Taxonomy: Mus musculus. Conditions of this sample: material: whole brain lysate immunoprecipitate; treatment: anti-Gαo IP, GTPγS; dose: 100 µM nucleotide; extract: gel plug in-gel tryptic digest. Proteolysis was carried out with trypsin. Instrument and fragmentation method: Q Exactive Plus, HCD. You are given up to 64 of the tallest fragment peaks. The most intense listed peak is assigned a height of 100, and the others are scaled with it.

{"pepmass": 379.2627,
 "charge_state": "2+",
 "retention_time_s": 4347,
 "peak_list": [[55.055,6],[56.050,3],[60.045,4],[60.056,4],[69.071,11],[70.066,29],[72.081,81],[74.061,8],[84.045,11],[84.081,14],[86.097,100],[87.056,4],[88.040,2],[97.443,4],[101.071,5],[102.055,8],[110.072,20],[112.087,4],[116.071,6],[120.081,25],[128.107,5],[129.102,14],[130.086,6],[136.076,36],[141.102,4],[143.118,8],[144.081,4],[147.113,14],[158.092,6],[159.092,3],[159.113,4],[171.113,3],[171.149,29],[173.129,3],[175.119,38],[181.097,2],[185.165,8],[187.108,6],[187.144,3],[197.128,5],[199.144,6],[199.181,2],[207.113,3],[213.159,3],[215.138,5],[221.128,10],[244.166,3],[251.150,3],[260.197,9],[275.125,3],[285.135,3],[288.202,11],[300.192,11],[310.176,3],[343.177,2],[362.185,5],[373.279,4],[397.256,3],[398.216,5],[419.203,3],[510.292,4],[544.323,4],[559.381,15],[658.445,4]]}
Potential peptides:
1. VVSVLIK, good, 95%
Mods: none | Chemical formula: C36H68N8O9 | Error: -0.1 ppm | Bonds covered: 5 of 6 | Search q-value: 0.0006 | Protein's organism: Mus musculus
Identified fragments: 60.045: imm(S) | 72.081: imm(V) | 84.081: imm(K-NH3) | 86.097: imm(L/I) | 129.102: y1-H2O | 130.086: y1-NH3 | 147.113: y1 | 171.149: a2 | 199.144: b2 | 260.197: y2 | 300.192: int SVL | 373.279: y3 | 559.381: y5 | 658.445: y6